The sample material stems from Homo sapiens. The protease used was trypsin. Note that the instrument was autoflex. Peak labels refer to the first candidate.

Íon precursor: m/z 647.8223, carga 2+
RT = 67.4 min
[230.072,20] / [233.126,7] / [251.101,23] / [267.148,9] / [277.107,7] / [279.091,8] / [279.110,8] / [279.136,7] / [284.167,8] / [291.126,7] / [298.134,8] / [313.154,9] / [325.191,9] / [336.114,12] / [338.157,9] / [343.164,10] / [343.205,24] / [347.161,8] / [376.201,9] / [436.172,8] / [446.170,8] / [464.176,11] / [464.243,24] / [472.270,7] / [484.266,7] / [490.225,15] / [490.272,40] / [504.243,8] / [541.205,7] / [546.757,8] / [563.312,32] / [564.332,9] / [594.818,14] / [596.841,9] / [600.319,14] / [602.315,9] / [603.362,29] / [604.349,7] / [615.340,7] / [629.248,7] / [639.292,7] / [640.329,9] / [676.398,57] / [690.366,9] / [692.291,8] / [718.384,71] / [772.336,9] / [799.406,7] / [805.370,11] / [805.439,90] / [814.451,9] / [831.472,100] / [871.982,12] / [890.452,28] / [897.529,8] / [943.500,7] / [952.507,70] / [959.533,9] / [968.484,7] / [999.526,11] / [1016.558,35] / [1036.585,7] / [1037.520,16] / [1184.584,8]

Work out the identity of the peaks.
y(7) 831.472
y(6) 718.384
y(4) 490.272
y(9) 1016.558
y(5) 603.362
y(3) 343.205
a(2) 251.101
b(3) 336.114
y(9)-17 999.526
b(7) 805.370
b(4) 464.176
y(7)-17 814.451
y(8) 959.533
b(4)-18 446.170
b(6) 692.291

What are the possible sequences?
- N[+0.9840]YGQLDIFPAR, probability 98%